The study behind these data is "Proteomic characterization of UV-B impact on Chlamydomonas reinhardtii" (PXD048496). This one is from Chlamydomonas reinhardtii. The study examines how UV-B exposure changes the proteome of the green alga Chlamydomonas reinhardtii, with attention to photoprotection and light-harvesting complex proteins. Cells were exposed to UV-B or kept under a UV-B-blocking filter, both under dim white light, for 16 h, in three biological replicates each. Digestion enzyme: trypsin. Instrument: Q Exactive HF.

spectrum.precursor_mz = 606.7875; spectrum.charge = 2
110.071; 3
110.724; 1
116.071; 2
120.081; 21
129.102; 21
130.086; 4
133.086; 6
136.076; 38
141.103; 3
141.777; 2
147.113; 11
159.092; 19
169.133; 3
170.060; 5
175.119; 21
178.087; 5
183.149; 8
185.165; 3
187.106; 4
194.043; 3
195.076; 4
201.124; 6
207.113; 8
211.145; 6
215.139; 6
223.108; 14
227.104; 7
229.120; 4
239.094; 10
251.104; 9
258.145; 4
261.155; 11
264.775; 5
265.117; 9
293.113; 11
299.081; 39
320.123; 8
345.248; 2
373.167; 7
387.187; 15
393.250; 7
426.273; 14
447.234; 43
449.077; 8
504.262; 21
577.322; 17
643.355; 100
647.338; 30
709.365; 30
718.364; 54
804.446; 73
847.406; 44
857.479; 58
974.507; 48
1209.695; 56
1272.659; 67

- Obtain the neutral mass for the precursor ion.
  1211.560 Da, the result of (m/z minus 1.00728) times 2.

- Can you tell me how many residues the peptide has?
  It contains 10 residues.

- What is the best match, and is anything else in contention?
  1. YSFGDPVWNK	98%

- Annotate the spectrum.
  120.081 (imm. F) | 129.102 (y1-18) | 130.086 (y1-17) | 136.076 (imm. Y) | 147.113 (y1) | 159.092 (imm. W) | 223.108 (a2) | 251.104 (b2) | 261.155 (y2) | 320.123 (int FGD) | 447.234 (y3) | 643.355 (y5)

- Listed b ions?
  b2.

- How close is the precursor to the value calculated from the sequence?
  The error is -0.6 ppm relative to the theoretical m/z of 606.7878.